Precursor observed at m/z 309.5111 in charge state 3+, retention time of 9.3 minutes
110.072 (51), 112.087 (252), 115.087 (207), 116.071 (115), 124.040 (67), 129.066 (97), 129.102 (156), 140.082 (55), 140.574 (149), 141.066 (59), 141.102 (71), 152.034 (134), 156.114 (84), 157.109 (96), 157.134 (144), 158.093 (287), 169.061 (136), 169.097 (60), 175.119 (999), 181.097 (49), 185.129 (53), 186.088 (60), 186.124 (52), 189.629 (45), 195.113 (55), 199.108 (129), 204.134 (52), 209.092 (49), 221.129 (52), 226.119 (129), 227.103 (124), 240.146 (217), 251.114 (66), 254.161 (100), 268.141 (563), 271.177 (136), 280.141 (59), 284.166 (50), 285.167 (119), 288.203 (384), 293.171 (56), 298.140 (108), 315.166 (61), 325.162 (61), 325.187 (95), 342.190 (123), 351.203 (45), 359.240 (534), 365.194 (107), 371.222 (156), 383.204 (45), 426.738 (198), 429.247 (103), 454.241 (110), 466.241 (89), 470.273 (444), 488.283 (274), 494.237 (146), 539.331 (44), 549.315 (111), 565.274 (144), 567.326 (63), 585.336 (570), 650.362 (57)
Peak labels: 175.119 (y1+), 288.203 (y2+), 359.240 (y3+), 488.283 (y4+), 585.336 (y5+), 293.171 (y5++), 371.222 (y6++), 186.088 (b2+), 342.190 (b3+), 157.109 (y1-H2O+), 271.177 (y2-NH3+), 470.273 (y4-H2O+), 567.326 (y5-H2O+), 284.166 (y5-H2O++), 426.738 (y7-NH3++), 169.061 (b2-NH3+), 325.162 (b3-NH3+), 158.093 (a2+), 157.134 (internal-AI-CO), 185.129 (internal-AI), 199.108 (internal-PE-CO), 209.092 (internal-PE-H2O), 227.103 (internal-PE), 254.161 (internal-RP), 285.167 (internal-QR), 298.140 (internal-PEA), 365.194 (internal-RPE-H2O), 383.204 (internal-RPE), 454.241 (internal-RPEA), 112.087 (imm. R-NH3)
Leading candidate: GQRPEAIR
ID confidence: 0.99
Mods: none; Calculated monoisotopic mass: 925.5094 Da; Precursor mass error: +2.3 ppm; Intensity explained: 63%; Cleavages seen: 6 of 7; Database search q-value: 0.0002; Precursor neutral mass: 925.511 Da; Order not shown by the fragments: G1-Q2

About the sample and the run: Organism of origin: Mus musculus. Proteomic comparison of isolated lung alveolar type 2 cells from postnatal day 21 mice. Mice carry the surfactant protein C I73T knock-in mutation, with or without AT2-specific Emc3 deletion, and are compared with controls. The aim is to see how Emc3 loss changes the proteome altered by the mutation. Conditions of this sample: strain: C57BL/6J; material: isolated lung alveolar type 2 cells; genotype: Sftpc I73T knock-in with Emc3 deletion in AT2 cells (I73T/CreERT;Emc3 flox/flox). The proteins were cleaved with trypsin. Spectra were recorded on Q Exactive HF using HCD fragmentation.